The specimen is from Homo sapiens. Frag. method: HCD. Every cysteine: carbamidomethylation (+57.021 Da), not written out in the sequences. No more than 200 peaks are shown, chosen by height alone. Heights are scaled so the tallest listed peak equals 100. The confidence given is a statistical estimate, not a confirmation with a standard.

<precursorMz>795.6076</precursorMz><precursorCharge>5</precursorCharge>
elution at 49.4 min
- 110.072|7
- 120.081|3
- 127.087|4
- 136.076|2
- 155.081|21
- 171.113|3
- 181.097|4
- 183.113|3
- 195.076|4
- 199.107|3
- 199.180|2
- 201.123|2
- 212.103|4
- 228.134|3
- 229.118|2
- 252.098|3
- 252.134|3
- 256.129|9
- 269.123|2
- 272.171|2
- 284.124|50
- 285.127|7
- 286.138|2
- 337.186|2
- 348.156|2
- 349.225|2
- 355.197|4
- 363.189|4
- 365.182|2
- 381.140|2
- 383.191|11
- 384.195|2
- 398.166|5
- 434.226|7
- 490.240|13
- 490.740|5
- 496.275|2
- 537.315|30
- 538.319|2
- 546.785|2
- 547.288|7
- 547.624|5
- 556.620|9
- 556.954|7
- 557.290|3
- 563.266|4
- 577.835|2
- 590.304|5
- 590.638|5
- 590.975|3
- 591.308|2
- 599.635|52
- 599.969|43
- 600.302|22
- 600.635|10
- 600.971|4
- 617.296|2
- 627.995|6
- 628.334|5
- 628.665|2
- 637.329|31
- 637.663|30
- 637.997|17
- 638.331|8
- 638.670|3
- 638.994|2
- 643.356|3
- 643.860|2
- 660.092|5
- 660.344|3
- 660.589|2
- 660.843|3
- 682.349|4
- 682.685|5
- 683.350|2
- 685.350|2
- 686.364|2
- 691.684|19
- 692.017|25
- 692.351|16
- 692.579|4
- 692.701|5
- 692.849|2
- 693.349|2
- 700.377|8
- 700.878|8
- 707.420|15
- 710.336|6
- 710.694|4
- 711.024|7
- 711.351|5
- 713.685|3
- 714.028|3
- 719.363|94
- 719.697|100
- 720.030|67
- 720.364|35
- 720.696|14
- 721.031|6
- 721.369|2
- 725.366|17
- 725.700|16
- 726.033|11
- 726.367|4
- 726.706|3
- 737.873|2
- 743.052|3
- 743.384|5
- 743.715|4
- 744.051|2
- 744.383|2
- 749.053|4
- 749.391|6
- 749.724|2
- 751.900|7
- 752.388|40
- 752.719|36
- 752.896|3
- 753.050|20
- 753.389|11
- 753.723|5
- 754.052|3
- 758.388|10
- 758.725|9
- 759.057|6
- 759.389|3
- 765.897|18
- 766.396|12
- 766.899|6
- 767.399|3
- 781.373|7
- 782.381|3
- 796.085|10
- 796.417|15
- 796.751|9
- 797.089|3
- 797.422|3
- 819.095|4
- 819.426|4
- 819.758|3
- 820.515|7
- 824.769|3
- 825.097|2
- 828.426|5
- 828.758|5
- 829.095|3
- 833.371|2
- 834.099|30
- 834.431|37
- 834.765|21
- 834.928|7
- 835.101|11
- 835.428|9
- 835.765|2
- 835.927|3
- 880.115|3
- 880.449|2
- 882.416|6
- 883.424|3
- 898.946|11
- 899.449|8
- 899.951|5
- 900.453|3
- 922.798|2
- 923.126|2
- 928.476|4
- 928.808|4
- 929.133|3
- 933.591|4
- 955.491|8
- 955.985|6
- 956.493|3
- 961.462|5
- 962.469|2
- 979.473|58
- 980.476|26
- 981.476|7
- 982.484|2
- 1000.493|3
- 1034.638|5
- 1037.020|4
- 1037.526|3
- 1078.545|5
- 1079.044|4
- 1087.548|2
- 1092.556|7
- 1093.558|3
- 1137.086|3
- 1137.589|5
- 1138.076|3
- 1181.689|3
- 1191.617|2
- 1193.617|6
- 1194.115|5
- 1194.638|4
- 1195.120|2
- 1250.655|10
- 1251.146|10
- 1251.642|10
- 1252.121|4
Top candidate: RLGTIRPSSSVMNMHEIYTVLNPGEVLPTAFEASEK (prob. 99%)
PTMs: none
Backbone bonds with an ion: 23 of 35
Protein match: Tubulointerstitial nephritis antigen-like (TINAGL1, Q9GZM7)
Measured neutral mass: 3973.002 Da
Order not shown by the fragments: R1-R6, P7-V11, P23-G24, S34-K36
Fragment annotation:
  979.473 y9
  599.635 b16+++
  284.124 internal-PGE
  599.969 b16+++ 13C
  834.431 b22+++ 13C
  637.329 b17+++
  637.663 b17+++ 13C
  834.099 b22+++
  980.476 y9 13C
  692.017 b18+++ 13C
  600.302 b16+++ 13C2
  155.081 internal-PG
  834.765 b22+++ 13C2
  691.684 b18+++
  765.897 b14++
  725.366 b19+++
  637.997 b17+++ 13C2
  692.351 b18+++ 13C2
  725.700 b19+++ 13C
  490.240 y9++
  766.396 b14++ 13C
  835.101 b22+++ 13C3
  726.033 b19+++ 13C2
  383.191 internal-PGEV
  898.946 b16++
  600.635 b16+++ 13C3
  758.388 b20+++
  758.725 b20+++ 13C
  556.620 b15+++
  955.491 b17++
  638.331 b17+++ 13C3
  899.449 b16++ 13C
  700.377 b13++
  700.878 b13++ 13C
  1092.556 y10
  781.373 y7
  981.476 y9 13C2
  285.127 internal-PGE 13C
  556.954 b15+++ 13C
  434.226 y4
  110.072 imm(H)
  710.336 y6
  882.416 y8
  759.057 b20+++ 13C2
  955.985 b17++ 13C
  766.899 b14++ 13C2
  1193.617 b21++
  1137.589 b20++ 13C
  490.740 y9++ 13C
  899.951 b16++ 13C2
  1194.115 b21++ 13C
  961.462 y9-H2O
  1078.545 b19-H2O++
  398.166 internal-NPGE
  563.266 y5
  127.087 b2-NH3++
  212.103 internal-NP
  726.367 b19+++ 13C3
  181.097 internal-PT-H2O
  928.808 b25+++ 13C
  928.476 b25+++
  363.189 y3
  1079.044 b19-H2O++ 13C
  1037.020 b18++
  120.081 imm(F)
  759.389 b20+++ 13C3
  956.493 b17++ 13C2
  1037.526 b18++ 13C
  1137.086 b20++
  557.290 b15+++ 13C2
  171.113 internal-LG
  228.134 internal-LN
  643.356 b12++
  883.424 y8 13C
  660.843 y12++
  900.453 b16++ 13C3
  1093.558 y10 13C
  183.113 internal-TV-H2O
  199.107 internal-PT
  767.399 b14++ 13C3
  782.381 y7 13C
  269.123 internal-NPG
  1087.548 b19++
  229.118 internal-EV
  577.835 b11++
  643.860 b12++ 13C
  1191.617 y11
  982.484 y9 13C3
  136.076 imm(Y)
  496.275 internal-PGEVL
  201.123 internal-TV
  962.469 y9-H2O 13C
  737.873 y14++
  617.296 internal-PTAFEA
  348.156 internal-AFE
  349.225 b6++
  286.138 internal-GEV
  546.785 y10++
  384.195 internal-PGEV 13C